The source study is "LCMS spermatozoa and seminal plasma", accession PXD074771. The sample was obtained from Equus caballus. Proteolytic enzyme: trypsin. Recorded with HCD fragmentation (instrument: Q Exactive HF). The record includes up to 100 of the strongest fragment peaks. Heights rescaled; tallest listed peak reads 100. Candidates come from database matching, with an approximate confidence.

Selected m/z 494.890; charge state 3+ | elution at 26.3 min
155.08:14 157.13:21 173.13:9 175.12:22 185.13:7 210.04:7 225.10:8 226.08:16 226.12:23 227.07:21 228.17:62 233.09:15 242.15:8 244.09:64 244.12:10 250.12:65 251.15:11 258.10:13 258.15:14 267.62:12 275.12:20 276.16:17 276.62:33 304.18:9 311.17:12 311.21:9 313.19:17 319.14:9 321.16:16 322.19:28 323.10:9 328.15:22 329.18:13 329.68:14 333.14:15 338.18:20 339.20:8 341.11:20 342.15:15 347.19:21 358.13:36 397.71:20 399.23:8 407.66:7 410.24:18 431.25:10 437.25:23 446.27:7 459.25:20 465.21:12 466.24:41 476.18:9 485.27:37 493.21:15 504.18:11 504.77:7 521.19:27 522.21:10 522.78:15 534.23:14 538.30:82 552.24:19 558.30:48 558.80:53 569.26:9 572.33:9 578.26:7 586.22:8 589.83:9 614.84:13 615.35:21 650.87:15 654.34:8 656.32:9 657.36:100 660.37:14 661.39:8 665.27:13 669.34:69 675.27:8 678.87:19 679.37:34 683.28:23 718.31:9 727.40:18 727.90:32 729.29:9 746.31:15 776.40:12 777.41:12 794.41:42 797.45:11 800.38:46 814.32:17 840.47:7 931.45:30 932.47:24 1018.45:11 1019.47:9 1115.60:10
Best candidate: PTEHSMMMTVYR 0.99
Modified residues: none
Monoisotopic mass: 1481.6465 Da
Intensity explained: 25%
Protein: tryptase (LOC100067932, F6UD89)
Residues: 115-126
Taxon: Equus caballus
Observed mass: 1481.648 Da
Identified fragments:
y(4)	538.30
y(5)	669.34
y(6)	800.38
b(5)(2+)	276.62
y(3)	437.25
b(6)	683.28
y(1)	175.12
b(3)	328.15
y(2)	338.18
b(5)	552.24
b(7)	814.32
y(2)-NH3	321.16
b(6)(2+)	342.15
b(6)-H2O(2+)	333.14
b(5)-H2O	534.23
b(6)-H2O	665.27
b(5)-H2O(2+)	267.62
b(4)	465.21
y(8)	1018.45
y(9)-H2O(2+)	569.26
y(9)(2+)	578.26
b(7)(2+)	407.66